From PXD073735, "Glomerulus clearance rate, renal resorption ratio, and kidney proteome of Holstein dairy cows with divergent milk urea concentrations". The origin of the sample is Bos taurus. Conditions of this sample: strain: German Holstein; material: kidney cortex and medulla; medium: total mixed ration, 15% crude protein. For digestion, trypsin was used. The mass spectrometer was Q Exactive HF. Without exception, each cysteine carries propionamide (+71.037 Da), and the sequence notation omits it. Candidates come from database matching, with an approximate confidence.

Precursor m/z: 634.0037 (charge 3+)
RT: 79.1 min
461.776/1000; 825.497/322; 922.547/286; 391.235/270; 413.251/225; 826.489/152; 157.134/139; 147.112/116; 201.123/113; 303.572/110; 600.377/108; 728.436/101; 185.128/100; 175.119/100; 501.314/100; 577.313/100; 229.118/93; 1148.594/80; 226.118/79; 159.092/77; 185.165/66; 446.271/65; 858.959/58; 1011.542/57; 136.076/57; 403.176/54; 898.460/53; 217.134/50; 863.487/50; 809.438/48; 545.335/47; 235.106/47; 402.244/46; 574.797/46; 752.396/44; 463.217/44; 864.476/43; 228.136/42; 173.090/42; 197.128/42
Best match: WSFVESLEPPQVVQVR
Estimated confidence: probable
Other candidates: none
Theoretical neutral mass: 1898.9890 Da
Share of listed intensity explained: 61%
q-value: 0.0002
Protein match: Large ribosomal subunit protein mL45 (MRPL45, Q3T142)
Organism: Bos taurus
Precursor neutral mass: 1898.989 Da
Order not fixed by the main ion series: W1-E8, Q14-V15
Fragment annotation: 159.092 is immonium W | 175.119 is y1 | 201.123 is internal SL | 226.118 is internal PQ | 228.136 is internal QV | 229.118 is internal VE | 235.106 is internal SF | 402.244 is y3 | 403.176 is b3-H2O | 413.251 is y7^2 | 461.776 is y8^2 | 463.217 is internal SFVE | 501.314 is y4 | 600.377 is y5 | 728.436 is y6 | 825.497 is y7 | 922.547 is y8